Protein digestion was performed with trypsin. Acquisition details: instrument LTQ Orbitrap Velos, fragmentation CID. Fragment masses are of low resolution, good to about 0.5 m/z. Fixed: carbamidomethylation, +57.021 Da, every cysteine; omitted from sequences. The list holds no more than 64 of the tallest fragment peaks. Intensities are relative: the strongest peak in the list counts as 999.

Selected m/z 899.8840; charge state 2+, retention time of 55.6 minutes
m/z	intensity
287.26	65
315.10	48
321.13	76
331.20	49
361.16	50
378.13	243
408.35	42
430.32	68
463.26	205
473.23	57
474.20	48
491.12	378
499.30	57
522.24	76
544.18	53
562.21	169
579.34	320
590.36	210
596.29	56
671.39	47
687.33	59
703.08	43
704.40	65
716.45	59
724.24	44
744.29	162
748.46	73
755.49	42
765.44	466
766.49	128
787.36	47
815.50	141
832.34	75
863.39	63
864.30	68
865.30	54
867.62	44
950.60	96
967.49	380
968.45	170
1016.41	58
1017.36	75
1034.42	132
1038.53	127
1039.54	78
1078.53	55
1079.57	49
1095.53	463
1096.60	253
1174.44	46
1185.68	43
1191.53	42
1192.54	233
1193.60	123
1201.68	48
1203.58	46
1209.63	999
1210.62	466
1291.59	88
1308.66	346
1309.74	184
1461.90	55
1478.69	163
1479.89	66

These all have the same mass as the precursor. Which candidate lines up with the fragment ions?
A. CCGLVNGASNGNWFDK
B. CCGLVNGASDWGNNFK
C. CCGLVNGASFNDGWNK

B
Compare the matched b and y ions: 13 for A, 17 for B and 12 for C.

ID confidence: 99%
Interpreted peaks: 321.13: b2+, 361.16: b3-NH3+, 378.13: b3+, 408.35: y3+, 463.26: a4+, 473.23: b4-H2O+, 491.12: b4+, 522.24: y4+, 562.21: a5+, 579.34: y5+, 590.36: b5+, 687.33: b6-NH3+, 704.40: b6+, 744.29: b7-NH3+, 748.46: y6-NH3+, 765.44: y6+, 766.49: y6+ iso1, 815.50: b8-NH3+, 832.34: b8+, 863.39: y7-NH3+, 967.49: y8+, 968.45: y8+ iso1, 1016.41: b10-H2O+, 1017.36: b10-NH3+, 1034.42: b10+, 1038.53: y9+, 1039.54: y9+ iso1, 1078.53: y10-NH3+, 1095.53: y10+, 1096.60: y10+ iso1, 1191.53: y11-H2O+, 1192.54: y11-NH3+ or a11+, 1203.58: b11-NH3+, 1209.63: y11+, 1210.62: y11+ iso1, 1291.59: y12-NH3+, 1308.66: y12+, 1309.74: y12+ iso1, 1478.69: y14+